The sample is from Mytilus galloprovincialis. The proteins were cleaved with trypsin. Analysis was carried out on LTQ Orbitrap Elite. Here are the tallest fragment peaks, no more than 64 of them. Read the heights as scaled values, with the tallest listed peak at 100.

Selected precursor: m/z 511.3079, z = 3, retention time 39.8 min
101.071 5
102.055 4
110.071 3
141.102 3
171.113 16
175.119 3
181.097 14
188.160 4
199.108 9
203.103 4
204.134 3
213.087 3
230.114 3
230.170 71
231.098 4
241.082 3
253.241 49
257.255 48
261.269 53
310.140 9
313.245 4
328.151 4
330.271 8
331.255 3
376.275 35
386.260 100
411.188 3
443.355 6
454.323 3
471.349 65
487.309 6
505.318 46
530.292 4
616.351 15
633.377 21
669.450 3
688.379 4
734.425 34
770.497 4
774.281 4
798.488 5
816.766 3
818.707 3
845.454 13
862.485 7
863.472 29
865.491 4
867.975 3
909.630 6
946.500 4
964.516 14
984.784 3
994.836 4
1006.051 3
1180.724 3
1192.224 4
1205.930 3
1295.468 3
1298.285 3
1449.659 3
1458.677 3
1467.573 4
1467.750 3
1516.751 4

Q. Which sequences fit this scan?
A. LK(+229.16)PTETQEK(+229.16)
Confidence in the match: 0.99

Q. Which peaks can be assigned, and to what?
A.
y1	376.275
y2	505.318
y3	633.377
y4	734.425
y5	863.472
y6	964.516
b2	471.349
b4	669.450
b5	798.488
y2-H2O	487.309
y3-NH3	616.351
y5-H2O	845.454
y6-H2O	946.500
b2-NH3	454.323
a2	443.355
a5	770.497
int(PTE-H2O)	310.140
int(PTE)	328.151
Imm-Q	101.071
Imm-E	102.055
whole tag	230.170

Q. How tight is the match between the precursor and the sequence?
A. Calculated m/z 511.3080 implies an error of -0.3 ppm.

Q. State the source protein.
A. Thymosin beta (MGAL_10B004180, A0A8B6DFA7), residues 64 to 72; it is shared, with other genes numbering 1.